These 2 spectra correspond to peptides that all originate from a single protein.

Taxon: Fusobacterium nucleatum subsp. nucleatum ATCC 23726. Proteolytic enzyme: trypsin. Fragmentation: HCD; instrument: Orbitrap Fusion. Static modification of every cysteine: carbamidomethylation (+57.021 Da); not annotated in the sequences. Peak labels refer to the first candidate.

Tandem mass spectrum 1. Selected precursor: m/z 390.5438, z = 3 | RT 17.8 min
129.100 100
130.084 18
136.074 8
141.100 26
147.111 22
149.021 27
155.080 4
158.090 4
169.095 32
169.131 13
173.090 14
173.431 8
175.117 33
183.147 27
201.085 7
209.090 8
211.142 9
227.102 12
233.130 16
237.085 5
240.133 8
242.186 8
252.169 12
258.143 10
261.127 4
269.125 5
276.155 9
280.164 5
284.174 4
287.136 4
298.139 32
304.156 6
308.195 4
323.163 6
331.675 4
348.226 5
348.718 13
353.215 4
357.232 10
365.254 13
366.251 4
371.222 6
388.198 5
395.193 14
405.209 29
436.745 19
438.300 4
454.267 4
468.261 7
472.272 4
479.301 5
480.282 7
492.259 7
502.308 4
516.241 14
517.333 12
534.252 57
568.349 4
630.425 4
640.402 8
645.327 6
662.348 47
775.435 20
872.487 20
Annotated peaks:
m/z 175.117: y1 +R
m/z 304.156: y2 +E
m/z 405.209: y3 +T
m/z 534.252: y4 +E
m/z 662.348: y5 +K
m/z 331.675: y5^2+
m/z 775.435: y6 +L
m/z 872.487: y7 +P
m/z 436.745: y7^2+
m/z 169.095: b2 +PA
m/z 298.139: b3 +E
m/z 395.193: b4 +P
m/z 158.090: y1-17
m/z 287.136: y2-17
m/z 516.241: y4-18
m/z 645.327: y5-17
m/z 323.163: y5-17^2+
m/z 492.259: y8-18^2+
m/z 141.100: a2
m/z 173.090: AE-28 internal
m/z 183.147: PL-28 internal
m/z 201.085: AE internal
m/z 209.090: EP-18 internal
m/z 211.142: PL internal
m/z 227.102: EP internal
m/z 240.133: KE-18 internal
m/z 242.186: LK internal
m/z 258.143: KE internal
m/z 472.272: LKET internal
Match: PAEPLKETER (very high)

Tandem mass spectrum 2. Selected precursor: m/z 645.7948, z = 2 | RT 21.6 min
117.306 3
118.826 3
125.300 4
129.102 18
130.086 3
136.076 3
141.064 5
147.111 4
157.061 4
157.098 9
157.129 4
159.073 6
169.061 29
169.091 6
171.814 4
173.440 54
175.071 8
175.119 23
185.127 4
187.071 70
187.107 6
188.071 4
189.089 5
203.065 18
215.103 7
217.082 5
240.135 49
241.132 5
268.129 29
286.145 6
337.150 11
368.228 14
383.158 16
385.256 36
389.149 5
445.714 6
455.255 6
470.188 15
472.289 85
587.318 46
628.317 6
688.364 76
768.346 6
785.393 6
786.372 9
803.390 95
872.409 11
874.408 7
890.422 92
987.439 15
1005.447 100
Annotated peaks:
m/z 175.119: y1 +R
m/z 385.256: y3 +PI
m/z 472.289: y4 +S
m/z 587.318: y5 +D
m/z 688.364: y6 +T
m/z 803.390: y7 +N(deam)
m/z 890.422: y8 +S
m/z 445.714: y8^2+
m/z 1005.447: y9 +D
m/z 187.071: b2 +EG
m/z 368.228: y3-17
m/z 786.372: y7-17
m/z 872.409: y8-18
m/z 987.439: y9-18
m/z 169.061: b2-18
m/z 268.129: b3-18
m/z 383.158: b4-18
m/z 470.188: b5-18
m/z 129.102: GV-28 internal
m/z 157.098: GV internal
m/z 175.071: DS-28 internal
m/z 187.107: VD-28 internal
m/z 189.089: N(deam)T-28 internal
m/z 203.065: DS internal
m/z 215.103: VD internal
m/z 217.082: N(deam)T internal
Match: EGVDSN(deam)TDSPIR (very high)

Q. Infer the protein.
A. Cell division protein FtsZ (ftsZ, D5RBA6).

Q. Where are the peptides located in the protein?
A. EGVDSNTDSPIR (315-326), PAEPLKETER (332-341).

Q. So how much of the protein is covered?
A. 22 of 360 residues covered (6%).